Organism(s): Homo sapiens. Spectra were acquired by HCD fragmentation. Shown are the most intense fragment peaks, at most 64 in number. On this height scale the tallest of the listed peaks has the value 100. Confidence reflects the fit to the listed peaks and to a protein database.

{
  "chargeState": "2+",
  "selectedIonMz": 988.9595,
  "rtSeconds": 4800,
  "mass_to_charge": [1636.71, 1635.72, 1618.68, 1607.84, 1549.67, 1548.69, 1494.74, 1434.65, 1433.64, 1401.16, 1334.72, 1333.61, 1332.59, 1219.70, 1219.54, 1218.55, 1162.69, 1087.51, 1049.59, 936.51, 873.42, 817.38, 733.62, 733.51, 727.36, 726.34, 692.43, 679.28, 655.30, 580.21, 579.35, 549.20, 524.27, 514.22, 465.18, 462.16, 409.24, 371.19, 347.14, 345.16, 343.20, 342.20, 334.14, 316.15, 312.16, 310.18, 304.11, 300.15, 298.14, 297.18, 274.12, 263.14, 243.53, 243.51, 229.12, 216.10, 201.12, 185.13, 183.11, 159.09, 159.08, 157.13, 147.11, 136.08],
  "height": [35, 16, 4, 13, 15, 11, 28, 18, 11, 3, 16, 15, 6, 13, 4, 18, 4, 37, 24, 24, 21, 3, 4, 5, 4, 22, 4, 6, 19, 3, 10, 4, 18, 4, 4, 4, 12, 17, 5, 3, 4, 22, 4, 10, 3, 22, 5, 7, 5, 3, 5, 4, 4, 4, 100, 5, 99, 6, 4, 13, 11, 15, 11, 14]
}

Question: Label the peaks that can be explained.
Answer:
y1 147.11
y2 310.18
y3 409.24
y4 524.27
y5 655.30
y6 726.34
y7 873.42
y9 1087.51
y10 1218.55
y11 1332.59
y12 1433.64
y13 1548.69
y14 1635.72
b2 229.12
b3 342.20
y14-NH3 1618.68
a2 201.12
internal TN 216.10
internal VY 263.14
internal LSD-H2O 298.14
internal SDT 304.11
internal LSD 316.15
internal DFA 334.14
internal NMV 345.16
internal TNM 347.14
internal DTNM 462.16
internal DFAM 465.18
immonium Y 136.08
y12 13C 1434.65

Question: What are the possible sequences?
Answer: DLLSDTNMVDFAMDVYK 0.99